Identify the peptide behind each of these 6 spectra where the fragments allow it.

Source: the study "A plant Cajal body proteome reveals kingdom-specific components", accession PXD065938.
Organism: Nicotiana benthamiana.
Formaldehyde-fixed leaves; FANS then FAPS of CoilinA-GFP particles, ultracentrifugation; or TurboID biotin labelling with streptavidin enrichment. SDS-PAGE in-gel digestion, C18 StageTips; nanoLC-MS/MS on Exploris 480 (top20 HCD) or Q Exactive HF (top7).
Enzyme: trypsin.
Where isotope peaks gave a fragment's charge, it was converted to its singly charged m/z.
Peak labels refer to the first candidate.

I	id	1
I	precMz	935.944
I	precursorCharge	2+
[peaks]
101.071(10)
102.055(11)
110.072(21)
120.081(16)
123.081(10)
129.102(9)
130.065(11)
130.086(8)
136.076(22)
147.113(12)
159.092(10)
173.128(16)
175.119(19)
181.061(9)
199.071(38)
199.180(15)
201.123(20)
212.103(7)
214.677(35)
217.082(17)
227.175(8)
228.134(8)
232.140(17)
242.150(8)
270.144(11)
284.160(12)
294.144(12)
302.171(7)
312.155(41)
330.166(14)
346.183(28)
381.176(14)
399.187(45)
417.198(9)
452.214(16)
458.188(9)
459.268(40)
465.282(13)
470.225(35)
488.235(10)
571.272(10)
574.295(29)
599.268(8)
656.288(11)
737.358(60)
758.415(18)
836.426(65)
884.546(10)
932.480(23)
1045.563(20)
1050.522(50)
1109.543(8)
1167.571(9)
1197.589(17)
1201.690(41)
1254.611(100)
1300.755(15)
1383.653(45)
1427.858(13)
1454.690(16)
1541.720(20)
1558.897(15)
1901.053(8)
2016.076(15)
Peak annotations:
| m/z | ion |
|---|---|
| 175.119 | y1 |
| 232.140 | y2 |
| 346.183 | y3 |
| 459.268 | y4 |
| 574.295 | y5 |
| 737.358 | y6 |
| 836.426 | y7 |
| 1050.522 | y9 |
| 1197.589 | y10 |
| 1254.611 | y11 |
| 1383.653 | y12 |
| 1454.690 | y13 |
| 1541.720 | y14 |
| 217.082 | b2 |
| 330.166 | b3 |
| 417.198 | b4 |
| 488.235 | b5 |
| 199.071 | b2-H2O |
| 312.155 | b3-H2O |
| 399.187 | b4-H2O |
| 470.225 | b5-H2O |
| 599.268 | b6-H2O |
| 656.288 | b7-H2O |
| 102.055 | a1 |
| 302.171 | a3 |
| 173.128 | int(SL-CO) |
| 201.123 | int(SL) |
| 228.134 | int(IN) |
| 120.081 | immonium F |
| 136.076 | immonium Y |
Proposed peptides:
  [+42.0106]-SSLSAEGFDVVYDINGR (90%)

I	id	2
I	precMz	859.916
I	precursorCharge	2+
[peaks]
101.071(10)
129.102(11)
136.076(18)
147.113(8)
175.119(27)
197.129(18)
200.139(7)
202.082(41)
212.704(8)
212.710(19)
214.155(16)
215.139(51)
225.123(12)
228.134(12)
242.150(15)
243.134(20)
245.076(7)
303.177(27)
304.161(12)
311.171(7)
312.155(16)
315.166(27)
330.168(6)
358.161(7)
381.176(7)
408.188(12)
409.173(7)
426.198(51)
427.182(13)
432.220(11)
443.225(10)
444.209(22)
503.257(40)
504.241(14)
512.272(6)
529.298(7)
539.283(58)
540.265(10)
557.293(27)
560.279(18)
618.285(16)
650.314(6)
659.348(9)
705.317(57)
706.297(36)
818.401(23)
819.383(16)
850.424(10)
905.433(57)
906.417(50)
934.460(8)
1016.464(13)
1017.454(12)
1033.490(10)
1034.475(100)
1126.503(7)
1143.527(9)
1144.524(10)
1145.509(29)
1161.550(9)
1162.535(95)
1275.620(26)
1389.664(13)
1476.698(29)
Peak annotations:
| m/z | ion |
|---|---|
| 175.119 | y1 |
| 303.177 | y2 |
| 432.220 | y3 |
| 503.257 | y4 |
| 618.285 | y5 |
| 705.317 | y6 |
| 818.401 | y7 |
| 905.433 | y8 |
| 1034.475 | y9 |
| 1162.535 | y10 |
| 1275.620 | y11 |
| 1389.664 | y12 |
| 1476.698 | y13 |
| 243.134 | b2 |
| 330.168 | b3 |
| 444.209 | b4 |
| 557.293 | b5 |
| 1016.464 | y9-H2O |
| 1017.454 | y9-NH3 |
| 1144.524 | y10-H2O |
| 1145.509 | y10-NH3 |
| 225.123 | b2-H2O |
| 312.155 | b3-H2O |
| 426.198 | b4-H2O |
| 427.182 | b4-NH3 |
| 539.283 | b5-H2O |
| 540.265 | b5-NH3 |
| 215.139 | a2 |
| 529.298 | a5 |
| 200.139 | int(NL-CO) |
| 202.082 | int(SN) |
| 214.155 | int(LQ-CO) |
| 228.134 | int(NL) |
| 242.150 | int(LQ) |
| 315.166 | int(ISN) |
| 443.225 | int(SNLQ) |
| 101.071 | immonium Q |
Proposed peptides:
  Q[+0.9840]ISNLQQ[+0.9840]SISDAEQR (95%)

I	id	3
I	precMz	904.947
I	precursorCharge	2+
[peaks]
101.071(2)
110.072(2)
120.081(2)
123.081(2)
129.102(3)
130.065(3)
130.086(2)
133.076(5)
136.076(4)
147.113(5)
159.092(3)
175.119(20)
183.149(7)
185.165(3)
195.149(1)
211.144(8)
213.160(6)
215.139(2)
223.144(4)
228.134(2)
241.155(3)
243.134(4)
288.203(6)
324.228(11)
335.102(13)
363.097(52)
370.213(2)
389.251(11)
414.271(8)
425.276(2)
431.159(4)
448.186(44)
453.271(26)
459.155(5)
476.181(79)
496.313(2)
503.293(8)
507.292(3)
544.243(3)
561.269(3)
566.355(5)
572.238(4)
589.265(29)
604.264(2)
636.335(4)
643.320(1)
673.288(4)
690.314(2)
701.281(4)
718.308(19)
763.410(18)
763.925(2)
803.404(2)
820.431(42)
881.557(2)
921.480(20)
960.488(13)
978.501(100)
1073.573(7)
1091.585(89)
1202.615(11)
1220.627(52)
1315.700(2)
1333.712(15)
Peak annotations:
| m/z | ion |
|---|---|
| 175.119 | y1 |
| 288.203 | y2 |
| 389.251 | y3 |
| 503.293 | y4 |
| 763.410 | y6 |
| 820.431 | y7 |
| 921.480 | y8 |
| 978.501 | y9 |
| 1091.585 | y10 |
| 1220.627 | y11 |
| 1333.712 | y12 |
| 363.097 | b3 |
| 476.181 | b4 |
| 589.265 | b5 |
| 718.308 | b6 |
| 803.404 | y7-NH3 |
| 960.488 | y9-H2O |
| 1073.573 | y10-H2O |
| 1202.615 | y11-H2O |
| 1315.700 | y12-H2O |
| 459.155 | b4-NH3 |
| 572.238 | b5-NH3 |
| 701.281 | b6-NH3 |
| 335.102 | a3 |
| 448.186 | a4 |
| 561.269 | a5 |
| 690.314 | a6 |
| 183.149 | int(PL-CO) |
| 211.144 | int(PL) |
| 215.139 | int(TI) |
| 243.134 | int(LE) |
| 324.228 | int(PLL) |
| 453.271 | int(PLLE) |
| 566.355 | int(PLLEL) |
| 136.076 | immonium Y |
Proposed peptides:
  C[+47.9847]NPLLELGTGPYNTIR (85%)

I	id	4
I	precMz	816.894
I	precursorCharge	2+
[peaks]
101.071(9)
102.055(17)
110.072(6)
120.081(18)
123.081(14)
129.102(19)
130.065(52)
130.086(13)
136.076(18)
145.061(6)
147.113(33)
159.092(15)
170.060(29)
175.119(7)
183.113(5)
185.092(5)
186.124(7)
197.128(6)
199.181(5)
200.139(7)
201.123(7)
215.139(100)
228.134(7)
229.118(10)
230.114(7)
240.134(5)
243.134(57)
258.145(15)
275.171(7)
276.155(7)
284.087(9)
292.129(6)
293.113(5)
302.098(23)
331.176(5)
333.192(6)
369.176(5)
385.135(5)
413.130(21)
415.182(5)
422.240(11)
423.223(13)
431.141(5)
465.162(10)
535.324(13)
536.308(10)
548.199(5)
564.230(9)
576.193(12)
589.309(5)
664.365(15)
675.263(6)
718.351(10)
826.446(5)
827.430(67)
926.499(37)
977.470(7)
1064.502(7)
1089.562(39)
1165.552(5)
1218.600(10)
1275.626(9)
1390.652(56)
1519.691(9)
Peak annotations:
| m/z | ion |
|---|---|
| 147.113 | y1 |
| 276.155 | y2 |
| 423.223 | y3 |
| 536.308 | y4 |
| 664.365 | y5 |
| 827.430 | y6 |
| 926.499 | y7 |
| 1089.562 | y8 |
| 1218.600 | y9 |
| 1275.626 | y10 |
| 1390.652 | y11 |
| 1519.691 | y12 |
| 243.134 | b2 |
| 415.182 | b4 |
| 129.102 | y1-H2O |
| 130.086 | y1-NH3 |
| 258.145 | y2-H2O |
| 215.139 | a2 |
| 284.087 | int(EN[+0.9840]G-H2O) |
| 292.129 | int(YQ) |
| 293.113 | int(EY) |
| 302.098 | int(EN[+0.9840]G) |
| 431.141 | int(EN[+0.9840]GE) |
| 465.162 | int(N[+0.9840]GEY) |
| 101.071 | immonium Q |
| 102.055 | immonium E |
| 120.081 | immonium F |
| 136.076 | immonium Y |
Proposed peptides:
  IEN[+0.9840]GEYVYQLFQ[+0.9840]K (50%)
  IEN[+0.9840]GEYVYQ[+0.9840]LFQK (50%)

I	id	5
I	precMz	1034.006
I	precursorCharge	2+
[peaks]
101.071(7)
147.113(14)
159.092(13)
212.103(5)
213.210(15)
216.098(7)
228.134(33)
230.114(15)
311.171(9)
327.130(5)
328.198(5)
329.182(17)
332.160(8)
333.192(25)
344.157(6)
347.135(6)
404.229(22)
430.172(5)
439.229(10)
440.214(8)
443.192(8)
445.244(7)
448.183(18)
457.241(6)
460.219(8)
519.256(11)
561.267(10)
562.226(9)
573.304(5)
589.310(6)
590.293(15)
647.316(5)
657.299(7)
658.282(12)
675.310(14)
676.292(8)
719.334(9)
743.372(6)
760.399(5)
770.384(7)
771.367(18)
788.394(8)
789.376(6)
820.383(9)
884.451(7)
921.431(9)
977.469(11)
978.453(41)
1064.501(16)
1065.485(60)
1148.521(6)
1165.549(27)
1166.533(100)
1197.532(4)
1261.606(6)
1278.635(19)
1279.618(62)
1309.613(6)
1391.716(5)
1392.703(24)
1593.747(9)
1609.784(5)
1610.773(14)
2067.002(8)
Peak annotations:
| m/z | ion |
|---|---|
| 147.113 | y1 |
| 1165.549 | y11 |
| 1278.635 | y12 |
| 789.376 | b7 |
| 332.160 | y3-NH3 |
| 1148.521 | y11-NH3 |
| 1261.606 | y12-NH3 |
| 771.367 | b7-H2O |
| 884.451 | b8-H2O |
| 2067.002 | precursor |
| 159.092 | immonium W |
Proposed peptides:
  N[+0.9840]LVSWTSIISGYAMHGMAK (35%)
  NLVSWTSIISGYAMHGMAK isolated at M+1 (25%)

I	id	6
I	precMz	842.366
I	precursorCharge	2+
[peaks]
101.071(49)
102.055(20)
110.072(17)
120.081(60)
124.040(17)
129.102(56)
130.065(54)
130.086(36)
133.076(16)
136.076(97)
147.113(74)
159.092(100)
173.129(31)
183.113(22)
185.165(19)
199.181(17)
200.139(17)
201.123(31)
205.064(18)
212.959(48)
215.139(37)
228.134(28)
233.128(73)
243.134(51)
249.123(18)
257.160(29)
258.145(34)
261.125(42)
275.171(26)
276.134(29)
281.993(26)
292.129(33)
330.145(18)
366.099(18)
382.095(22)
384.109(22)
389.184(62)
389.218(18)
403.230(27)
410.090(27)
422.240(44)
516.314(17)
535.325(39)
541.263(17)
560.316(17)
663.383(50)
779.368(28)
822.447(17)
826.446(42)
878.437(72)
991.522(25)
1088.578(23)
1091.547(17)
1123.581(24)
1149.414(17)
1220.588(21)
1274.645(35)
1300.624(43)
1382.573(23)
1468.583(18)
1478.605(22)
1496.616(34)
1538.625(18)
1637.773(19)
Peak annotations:
| m/z | ion |
|---|---|
| 147.113 | y1 |
| 275.171 | y2 |
| 422.240 | y3 |
| 535.325 | y4 |
| 663.383 | y5 |
| 826.446 | y6 |
| 1088.578 | y8 |
| 1274.645 | y10 |
| 410.090 | b3 |
| 1149.414 | b9 |
| 129.102 | y1-H2O |
| 130.086 | y1-NH3 |
| 257.160 | y2-H2O |
| 258.145 | y2-NH3 |
| 382.095 | a3 |
| 389.218 | int(QLF) |
| 101.071 | immonium Q |
| 102.055 | immonium E |
| 120.081 | immonium F |
| 136.076 | immonium Y |
Proposed peptides:
  IENGEYVYQLFQK, carrying an iron(III) ion in place of three protons (+52.911 Da) at an undetermined site (90%)